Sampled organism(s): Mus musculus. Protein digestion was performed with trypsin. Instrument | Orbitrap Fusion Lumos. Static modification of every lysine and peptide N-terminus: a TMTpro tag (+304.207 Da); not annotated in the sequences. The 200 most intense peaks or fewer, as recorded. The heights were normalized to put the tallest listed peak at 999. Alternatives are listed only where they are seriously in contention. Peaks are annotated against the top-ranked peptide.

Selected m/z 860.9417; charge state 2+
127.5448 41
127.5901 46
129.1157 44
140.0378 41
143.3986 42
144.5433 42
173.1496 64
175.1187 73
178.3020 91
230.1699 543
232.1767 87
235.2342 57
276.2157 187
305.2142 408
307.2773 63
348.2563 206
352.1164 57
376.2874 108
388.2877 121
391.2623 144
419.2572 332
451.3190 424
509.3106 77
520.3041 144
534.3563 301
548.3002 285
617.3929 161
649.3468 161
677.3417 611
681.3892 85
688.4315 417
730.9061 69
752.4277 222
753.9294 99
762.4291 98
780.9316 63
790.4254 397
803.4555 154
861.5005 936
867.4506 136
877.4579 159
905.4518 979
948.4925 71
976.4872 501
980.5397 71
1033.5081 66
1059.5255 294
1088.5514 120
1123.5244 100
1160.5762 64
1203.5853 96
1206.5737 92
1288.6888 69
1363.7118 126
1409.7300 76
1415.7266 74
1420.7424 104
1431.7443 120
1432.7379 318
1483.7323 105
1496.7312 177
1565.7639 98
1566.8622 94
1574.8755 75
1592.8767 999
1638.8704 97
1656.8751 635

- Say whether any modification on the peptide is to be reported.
  Yes, namely oxidation on M7 and oxidation on M8.

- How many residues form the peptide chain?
  Its length is 9 residues.

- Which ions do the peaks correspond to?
  451.3190: y1 +K
419.2572: b1 +N
548.3002: b2 +E
677.3417: b3 +E
790.4254: b4 +L
905.4518: b5 +D
976.4872: b6 +A
1123.5244: b7 +M[Oxidation]
534.3563: y2-CH4SO
681.3892: y3-CH4SO
752.4277: y4-CH4SO
867.4506: y5-CH4SO
980.5397: y6-CH4SO
1059.5255: b7-CH4SO
391.2623: a1
520.3041: a2
649.3468: a3
762.4291: a4
877.4579: a5
948.4925: a6
305.2142: whole tag

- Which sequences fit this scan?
  * NEELDAM[Oxidation]M[Oxidation]K [high]